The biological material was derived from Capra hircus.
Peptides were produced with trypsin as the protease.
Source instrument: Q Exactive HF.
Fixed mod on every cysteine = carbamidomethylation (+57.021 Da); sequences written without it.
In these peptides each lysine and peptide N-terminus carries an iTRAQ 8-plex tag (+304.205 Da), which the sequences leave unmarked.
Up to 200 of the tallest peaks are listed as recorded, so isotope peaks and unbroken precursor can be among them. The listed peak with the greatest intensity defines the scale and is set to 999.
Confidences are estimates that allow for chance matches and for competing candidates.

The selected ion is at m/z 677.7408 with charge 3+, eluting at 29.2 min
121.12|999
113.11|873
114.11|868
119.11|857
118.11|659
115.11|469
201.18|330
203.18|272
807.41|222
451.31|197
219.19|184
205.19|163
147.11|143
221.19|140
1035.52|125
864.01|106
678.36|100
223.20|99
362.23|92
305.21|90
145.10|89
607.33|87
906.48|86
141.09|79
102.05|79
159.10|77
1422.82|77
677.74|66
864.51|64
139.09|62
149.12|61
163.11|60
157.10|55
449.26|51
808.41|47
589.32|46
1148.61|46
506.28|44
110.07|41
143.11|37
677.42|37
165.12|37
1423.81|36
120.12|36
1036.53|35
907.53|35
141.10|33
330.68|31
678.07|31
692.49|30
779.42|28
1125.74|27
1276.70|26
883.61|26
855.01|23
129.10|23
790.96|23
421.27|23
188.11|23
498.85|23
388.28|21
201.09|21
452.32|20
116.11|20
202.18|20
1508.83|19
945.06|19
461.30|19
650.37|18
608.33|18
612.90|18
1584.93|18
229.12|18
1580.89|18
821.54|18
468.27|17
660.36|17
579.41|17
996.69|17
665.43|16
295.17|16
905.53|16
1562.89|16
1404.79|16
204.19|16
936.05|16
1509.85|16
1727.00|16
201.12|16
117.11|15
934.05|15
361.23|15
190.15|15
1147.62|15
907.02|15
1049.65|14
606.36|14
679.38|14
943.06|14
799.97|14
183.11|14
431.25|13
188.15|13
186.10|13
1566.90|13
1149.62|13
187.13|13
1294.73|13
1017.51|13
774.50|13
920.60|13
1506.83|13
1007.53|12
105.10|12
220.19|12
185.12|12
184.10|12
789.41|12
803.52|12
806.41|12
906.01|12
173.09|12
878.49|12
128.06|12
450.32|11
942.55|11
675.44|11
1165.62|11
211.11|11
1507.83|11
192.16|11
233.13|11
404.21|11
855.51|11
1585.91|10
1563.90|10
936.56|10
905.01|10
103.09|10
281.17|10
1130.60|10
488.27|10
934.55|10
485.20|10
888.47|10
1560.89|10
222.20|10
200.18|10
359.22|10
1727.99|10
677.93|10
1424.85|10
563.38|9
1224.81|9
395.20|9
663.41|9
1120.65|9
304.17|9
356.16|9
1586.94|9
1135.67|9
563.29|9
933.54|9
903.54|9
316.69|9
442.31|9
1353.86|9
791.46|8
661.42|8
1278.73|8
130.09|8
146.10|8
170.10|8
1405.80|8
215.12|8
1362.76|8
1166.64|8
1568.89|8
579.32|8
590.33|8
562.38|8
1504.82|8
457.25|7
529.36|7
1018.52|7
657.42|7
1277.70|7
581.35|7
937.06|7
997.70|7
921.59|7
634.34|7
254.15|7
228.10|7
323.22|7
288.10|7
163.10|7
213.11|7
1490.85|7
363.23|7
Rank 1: GSGTAEVELKK [almost certain]
Mods: only the fixed ones; Theoretical neutral mass: 2030.2140 Da; Intensity explained: 62%; Backbone bonds with an ion: 10 of 10; Measured neutral mass: 2030.201 Da; Order not shown by the fragments: none
Identified fragments: 121.12 is tag reporter, 113.11 is tag reporter, 114.11 is tag reporter, 119.11 is tag reporter, 118.11 is tag reporter, 115.11 is tag reporter, 807.41 is b6, 451.31 is y1, 1035.52 is b8, 362.23 is b1, 305.21 is tag ion, 607.33 is b4, 906.48 is b7, 102.05 is immonium E, 677.74 is parent^3+, 449.26 is b2, 808.41 is b6 iso1, 589.32 is b4-H2O, 1148.61 is b9, 506.28 is b3, 120.12 is tag reporter, 1036.53 is b8 iso1, 1125.74 is y4, 883.61 is y2, 790.96 is b10^2+, 421.27 is a2, 498.85 is y3^2+, 452.32 is y1 iso1, 116.11 is tag reporter, 608.33 is b4 iso1, 612.90 is y5^2+, 1580.89 is b10, 660.36 is b5-H2O, 996.69 is y3, 1562.89 is b10-H2O, 117.11 is tag reporter, 431.25 is b2-H2O, 1017.51 is b8-H2O, 774.50 is int. VELK, 1007.53 is a8, 789.41 is b6-H2O, 878.49 is a7, 1563.90 is b10-H2O iso1, 1130.60 is b9-H2O, 488.27 is b3-H2O, 888.47 is b7-H2O, 1224.81 is y5, 442.31 is y2^2+, 1353.86 is y6, 590.33 is b4-H2O iso1, 1018.52 is b8-H2O iso1, 997.70 is y3 iso1, 363.23 is b1 iso1